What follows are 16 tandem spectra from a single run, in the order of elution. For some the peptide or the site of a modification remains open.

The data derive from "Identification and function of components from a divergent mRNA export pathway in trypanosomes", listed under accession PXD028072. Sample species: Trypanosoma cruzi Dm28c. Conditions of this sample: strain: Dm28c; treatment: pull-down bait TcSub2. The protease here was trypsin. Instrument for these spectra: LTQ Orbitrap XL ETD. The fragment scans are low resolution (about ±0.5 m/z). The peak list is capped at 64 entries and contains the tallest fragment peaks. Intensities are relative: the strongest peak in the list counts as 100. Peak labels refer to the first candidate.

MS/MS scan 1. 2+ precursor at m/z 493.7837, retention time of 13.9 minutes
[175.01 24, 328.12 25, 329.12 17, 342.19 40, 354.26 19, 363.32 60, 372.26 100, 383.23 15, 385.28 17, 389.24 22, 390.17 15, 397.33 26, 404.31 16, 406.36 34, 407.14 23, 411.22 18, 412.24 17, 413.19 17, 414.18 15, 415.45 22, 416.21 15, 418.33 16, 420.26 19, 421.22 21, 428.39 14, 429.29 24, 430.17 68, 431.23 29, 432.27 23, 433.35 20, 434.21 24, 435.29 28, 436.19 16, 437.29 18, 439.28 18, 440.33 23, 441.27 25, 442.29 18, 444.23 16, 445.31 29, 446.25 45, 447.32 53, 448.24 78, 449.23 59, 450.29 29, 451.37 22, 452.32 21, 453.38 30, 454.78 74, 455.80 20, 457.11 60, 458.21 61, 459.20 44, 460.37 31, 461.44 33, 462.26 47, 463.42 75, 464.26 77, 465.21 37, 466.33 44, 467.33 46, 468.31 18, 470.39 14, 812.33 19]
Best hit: unassigned

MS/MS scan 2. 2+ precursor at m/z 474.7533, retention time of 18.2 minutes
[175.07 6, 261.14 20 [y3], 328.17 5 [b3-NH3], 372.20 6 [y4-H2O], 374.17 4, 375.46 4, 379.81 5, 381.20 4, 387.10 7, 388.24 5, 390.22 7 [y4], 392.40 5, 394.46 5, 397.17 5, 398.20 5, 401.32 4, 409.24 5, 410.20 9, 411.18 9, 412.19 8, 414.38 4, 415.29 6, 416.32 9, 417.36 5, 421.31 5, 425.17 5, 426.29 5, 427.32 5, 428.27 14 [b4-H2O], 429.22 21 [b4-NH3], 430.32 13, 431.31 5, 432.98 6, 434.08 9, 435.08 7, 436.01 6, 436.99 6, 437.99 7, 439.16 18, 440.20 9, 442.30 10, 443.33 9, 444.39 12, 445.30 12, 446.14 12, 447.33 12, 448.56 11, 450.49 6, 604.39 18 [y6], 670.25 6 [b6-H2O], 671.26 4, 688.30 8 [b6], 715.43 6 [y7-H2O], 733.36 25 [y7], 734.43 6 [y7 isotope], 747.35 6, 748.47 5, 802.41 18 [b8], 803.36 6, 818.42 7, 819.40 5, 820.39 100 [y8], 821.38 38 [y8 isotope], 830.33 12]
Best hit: KSETLEGGK
Posterior probability: 98%
Calculated mass: 947.4924 Da; Precursor mass error: -0.3 ppm

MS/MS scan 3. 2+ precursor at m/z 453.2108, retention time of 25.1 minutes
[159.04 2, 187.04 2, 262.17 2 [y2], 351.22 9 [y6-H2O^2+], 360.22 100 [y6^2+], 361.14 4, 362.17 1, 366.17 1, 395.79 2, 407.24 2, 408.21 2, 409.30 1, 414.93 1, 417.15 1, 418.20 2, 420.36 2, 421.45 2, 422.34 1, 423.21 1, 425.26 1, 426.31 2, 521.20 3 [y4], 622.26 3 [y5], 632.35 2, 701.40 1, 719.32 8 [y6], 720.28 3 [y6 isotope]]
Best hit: DAPTC[+57.0215]VSR
Posterior probability: 98%
Calculated mass: 904.4073 Da; Precursor mass error: -0.2 ppm

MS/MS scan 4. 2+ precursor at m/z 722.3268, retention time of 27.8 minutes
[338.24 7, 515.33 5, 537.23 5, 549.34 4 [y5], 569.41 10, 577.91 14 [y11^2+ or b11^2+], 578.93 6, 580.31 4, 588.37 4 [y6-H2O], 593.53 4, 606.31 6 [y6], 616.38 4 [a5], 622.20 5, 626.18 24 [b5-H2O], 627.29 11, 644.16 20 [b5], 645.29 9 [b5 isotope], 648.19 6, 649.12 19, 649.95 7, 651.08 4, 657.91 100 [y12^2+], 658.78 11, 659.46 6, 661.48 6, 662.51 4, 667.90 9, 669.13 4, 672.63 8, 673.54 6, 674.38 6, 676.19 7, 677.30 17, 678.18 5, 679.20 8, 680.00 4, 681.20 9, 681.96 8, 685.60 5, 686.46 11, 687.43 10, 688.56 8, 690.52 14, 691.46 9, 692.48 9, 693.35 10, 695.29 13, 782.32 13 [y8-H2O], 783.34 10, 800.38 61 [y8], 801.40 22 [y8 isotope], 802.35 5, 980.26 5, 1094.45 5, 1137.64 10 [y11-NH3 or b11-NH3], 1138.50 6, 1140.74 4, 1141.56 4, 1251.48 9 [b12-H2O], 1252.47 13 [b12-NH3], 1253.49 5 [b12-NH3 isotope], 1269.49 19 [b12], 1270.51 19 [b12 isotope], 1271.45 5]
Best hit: EC[+57.0215]PTRPPGAMGDR
Posterior probability: 95%
Calculated mass: 1442.6395 Da; Precursor mass error: -0.3 ppm

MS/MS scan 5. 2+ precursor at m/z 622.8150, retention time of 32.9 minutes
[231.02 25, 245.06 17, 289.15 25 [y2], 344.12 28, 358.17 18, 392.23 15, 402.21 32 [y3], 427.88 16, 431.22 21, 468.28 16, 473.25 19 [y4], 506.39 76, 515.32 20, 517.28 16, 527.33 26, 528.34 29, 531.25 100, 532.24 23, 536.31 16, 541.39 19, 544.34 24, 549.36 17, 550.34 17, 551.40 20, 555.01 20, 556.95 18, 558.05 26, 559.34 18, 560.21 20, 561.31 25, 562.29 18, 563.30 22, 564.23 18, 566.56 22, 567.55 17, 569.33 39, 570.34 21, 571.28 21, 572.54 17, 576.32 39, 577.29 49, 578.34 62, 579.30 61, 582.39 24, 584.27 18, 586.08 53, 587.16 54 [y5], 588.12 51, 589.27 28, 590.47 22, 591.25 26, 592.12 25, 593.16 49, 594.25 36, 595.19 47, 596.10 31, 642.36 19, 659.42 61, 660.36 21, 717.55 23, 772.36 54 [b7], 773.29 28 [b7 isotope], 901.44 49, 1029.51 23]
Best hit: KEAEAENALNR
Posterior probability: 40%

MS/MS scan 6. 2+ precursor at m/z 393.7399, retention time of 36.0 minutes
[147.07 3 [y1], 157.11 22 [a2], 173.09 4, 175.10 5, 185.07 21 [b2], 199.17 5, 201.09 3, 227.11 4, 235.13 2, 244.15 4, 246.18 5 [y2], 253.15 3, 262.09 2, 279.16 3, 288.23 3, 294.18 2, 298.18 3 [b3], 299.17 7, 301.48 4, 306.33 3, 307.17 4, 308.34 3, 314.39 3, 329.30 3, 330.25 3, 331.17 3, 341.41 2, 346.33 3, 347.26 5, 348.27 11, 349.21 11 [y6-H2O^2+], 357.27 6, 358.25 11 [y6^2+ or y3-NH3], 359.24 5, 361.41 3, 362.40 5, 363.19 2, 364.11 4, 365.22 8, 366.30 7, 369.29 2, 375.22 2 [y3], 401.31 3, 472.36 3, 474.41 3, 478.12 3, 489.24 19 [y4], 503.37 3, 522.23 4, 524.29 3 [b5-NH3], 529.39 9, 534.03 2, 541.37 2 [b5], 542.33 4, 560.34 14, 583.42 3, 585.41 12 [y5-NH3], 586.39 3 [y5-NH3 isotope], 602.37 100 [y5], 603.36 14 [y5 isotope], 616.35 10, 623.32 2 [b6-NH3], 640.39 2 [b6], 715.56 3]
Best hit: ALLNEVK
Posterior probability: 95%
Calculated mass: 785.4647 Da; Precursor mass error: +0.7 ppm

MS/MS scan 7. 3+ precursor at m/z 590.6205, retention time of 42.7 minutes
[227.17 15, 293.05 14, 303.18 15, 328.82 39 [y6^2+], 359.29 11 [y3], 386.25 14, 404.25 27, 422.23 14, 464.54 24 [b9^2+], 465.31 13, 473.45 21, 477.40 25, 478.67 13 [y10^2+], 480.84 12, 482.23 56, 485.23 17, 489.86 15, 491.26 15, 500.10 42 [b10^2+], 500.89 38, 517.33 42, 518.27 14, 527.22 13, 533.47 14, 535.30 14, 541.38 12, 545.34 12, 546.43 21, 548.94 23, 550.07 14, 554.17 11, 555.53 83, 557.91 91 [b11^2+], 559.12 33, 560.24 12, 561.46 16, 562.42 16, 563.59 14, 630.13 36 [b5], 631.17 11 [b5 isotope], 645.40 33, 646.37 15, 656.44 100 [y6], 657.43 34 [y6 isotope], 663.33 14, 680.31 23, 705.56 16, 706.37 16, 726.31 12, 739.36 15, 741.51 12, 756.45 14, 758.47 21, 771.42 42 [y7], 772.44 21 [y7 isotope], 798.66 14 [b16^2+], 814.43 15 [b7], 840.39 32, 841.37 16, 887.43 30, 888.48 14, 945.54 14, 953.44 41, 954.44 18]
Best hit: VHDYDPSGGADPSLALR
Posterior probability: 98%
Calculated mass: 1768.8380 Da; Precursor mass error: +0.9 ppm

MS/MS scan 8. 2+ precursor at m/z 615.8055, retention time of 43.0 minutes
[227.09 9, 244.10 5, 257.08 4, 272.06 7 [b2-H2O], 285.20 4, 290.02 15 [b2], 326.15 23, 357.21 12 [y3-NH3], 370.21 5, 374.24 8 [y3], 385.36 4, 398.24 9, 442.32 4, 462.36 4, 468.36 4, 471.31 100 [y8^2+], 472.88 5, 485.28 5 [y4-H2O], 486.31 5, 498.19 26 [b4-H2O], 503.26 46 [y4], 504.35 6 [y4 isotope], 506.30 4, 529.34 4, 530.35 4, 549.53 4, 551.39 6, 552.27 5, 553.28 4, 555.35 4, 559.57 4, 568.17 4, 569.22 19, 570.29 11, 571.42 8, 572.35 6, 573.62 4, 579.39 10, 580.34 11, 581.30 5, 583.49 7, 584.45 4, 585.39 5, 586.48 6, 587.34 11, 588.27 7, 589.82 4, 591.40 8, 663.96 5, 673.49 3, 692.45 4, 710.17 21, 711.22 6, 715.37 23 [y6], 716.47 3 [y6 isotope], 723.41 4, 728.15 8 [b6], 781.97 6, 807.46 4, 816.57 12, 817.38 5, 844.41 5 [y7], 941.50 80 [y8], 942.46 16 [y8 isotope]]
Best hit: EC[+57.0215]PEVIENLK
Posterior probability: 95%
Calculated mass: 1229.5962 Da; Precursor mass error: +0.2 ppm

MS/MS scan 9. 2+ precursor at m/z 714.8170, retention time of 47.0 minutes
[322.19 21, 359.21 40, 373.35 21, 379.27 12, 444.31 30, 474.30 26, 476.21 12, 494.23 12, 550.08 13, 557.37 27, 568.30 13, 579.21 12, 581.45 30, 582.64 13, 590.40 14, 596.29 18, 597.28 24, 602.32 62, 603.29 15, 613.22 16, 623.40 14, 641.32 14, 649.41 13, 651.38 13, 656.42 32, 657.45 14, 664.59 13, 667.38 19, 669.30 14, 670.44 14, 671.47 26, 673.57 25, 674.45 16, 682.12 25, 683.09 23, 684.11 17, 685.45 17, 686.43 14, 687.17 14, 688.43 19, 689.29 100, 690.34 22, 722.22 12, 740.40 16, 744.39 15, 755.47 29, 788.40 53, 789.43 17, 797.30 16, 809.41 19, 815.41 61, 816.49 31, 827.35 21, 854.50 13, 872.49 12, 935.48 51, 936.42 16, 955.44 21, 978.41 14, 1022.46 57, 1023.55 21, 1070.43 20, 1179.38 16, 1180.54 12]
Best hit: no peptide assigned

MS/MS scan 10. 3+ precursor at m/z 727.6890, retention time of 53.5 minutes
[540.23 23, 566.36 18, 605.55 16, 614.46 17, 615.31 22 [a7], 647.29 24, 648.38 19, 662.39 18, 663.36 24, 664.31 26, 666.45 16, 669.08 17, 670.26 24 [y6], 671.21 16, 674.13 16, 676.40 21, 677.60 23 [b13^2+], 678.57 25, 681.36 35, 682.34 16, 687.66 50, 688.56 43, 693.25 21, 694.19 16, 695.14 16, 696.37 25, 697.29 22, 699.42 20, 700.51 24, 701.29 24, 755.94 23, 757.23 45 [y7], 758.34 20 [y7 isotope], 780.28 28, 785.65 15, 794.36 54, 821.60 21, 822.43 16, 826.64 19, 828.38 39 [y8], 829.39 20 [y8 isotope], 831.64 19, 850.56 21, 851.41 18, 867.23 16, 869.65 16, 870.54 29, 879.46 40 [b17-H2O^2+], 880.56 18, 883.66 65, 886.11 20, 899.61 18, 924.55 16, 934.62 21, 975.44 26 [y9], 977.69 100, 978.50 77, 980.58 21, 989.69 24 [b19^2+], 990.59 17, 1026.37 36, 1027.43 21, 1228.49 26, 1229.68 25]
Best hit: GTGELKGTAYVEFASYTAMGK
Posterior probability: 70%

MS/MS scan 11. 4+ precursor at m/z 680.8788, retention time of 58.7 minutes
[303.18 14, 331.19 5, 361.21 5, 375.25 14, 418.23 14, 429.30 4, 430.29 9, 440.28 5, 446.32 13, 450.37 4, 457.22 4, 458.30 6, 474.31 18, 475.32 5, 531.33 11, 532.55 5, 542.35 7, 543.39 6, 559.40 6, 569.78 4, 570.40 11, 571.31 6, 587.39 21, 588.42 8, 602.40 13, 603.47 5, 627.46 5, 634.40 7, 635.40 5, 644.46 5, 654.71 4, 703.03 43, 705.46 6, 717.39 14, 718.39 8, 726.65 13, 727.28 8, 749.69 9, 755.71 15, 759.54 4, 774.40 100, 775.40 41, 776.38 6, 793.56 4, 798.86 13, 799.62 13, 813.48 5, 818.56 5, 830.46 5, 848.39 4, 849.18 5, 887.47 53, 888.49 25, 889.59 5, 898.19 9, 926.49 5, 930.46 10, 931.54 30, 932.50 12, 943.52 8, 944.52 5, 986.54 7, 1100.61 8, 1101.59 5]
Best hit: no confident match

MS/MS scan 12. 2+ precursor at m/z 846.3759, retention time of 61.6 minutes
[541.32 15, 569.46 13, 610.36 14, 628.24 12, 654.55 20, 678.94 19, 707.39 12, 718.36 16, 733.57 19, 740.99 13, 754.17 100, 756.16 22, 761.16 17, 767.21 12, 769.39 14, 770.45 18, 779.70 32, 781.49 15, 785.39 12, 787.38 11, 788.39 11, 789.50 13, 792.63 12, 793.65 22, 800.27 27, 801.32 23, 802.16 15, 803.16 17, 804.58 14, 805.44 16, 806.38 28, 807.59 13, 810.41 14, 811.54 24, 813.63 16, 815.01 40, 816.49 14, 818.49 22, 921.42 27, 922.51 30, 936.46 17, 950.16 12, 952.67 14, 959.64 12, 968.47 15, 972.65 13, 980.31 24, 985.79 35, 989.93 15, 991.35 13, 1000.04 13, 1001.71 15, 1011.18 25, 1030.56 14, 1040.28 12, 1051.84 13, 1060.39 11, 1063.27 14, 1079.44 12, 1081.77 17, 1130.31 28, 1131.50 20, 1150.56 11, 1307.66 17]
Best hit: none found

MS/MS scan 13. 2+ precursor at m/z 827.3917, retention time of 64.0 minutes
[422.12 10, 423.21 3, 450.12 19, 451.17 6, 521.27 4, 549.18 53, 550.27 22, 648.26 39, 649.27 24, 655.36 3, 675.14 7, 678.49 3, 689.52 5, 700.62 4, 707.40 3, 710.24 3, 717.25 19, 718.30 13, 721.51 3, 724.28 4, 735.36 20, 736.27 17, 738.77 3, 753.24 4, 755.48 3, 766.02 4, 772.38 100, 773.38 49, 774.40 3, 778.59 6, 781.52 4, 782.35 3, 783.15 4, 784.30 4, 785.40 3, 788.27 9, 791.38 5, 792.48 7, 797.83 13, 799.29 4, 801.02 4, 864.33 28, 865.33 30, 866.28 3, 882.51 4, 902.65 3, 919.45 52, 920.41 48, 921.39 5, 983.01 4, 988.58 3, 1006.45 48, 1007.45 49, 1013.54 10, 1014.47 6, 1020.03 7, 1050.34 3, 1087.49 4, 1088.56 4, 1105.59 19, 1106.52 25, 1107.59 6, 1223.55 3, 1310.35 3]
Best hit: not identified

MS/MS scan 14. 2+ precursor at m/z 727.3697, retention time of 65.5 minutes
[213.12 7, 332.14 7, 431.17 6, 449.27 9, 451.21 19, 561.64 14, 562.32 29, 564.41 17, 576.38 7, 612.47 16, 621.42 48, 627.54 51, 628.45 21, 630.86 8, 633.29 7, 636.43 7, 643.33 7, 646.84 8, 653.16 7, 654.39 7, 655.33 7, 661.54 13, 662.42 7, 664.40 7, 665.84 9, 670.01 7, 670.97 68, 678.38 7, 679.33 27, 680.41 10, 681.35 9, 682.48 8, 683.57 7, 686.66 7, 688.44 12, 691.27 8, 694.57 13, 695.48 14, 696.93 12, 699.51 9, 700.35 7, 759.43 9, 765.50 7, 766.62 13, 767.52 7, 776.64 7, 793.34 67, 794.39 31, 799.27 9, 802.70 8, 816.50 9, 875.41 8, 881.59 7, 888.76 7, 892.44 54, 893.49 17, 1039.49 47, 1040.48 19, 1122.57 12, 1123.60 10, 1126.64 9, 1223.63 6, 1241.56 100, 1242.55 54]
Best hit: unassigned

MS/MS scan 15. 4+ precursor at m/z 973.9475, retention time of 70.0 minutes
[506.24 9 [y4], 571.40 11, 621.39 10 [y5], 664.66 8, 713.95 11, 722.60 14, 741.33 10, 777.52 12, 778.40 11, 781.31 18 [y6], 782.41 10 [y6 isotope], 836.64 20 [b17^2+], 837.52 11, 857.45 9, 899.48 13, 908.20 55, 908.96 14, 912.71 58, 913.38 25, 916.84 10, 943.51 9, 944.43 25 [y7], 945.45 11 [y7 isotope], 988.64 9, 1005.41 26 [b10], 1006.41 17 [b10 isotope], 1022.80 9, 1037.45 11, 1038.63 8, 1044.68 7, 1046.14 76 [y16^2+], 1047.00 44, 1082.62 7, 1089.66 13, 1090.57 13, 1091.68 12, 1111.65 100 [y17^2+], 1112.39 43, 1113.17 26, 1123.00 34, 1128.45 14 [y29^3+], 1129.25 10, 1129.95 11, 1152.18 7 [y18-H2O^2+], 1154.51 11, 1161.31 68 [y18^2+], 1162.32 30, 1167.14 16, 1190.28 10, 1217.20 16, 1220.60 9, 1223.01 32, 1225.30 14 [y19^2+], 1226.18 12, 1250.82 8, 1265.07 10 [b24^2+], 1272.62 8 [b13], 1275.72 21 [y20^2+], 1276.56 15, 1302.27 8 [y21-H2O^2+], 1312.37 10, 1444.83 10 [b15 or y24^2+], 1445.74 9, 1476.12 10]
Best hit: DLPANPLNGLPGLATQVMPVDREEC[+57.0215]NFYC[+57.0215]DAC[+57.0215]QK
Posterior probability: 90%
Calculated mass: 3891.7689 Da; Precursor mass error: -2.0 ppm

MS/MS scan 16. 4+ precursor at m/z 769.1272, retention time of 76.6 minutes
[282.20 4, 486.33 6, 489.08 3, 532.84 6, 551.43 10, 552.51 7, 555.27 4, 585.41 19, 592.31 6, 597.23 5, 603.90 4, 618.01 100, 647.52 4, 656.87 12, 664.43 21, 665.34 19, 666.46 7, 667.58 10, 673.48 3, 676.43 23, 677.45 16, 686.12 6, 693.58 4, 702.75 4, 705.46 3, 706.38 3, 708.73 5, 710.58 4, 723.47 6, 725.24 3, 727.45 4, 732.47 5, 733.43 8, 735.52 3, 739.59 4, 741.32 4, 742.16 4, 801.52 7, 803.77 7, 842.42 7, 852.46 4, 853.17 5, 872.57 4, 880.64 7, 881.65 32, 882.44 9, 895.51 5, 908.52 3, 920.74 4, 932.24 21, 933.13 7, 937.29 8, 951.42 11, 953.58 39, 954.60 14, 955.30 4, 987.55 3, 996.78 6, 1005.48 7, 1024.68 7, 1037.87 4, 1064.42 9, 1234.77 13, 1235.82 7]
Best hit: unidentified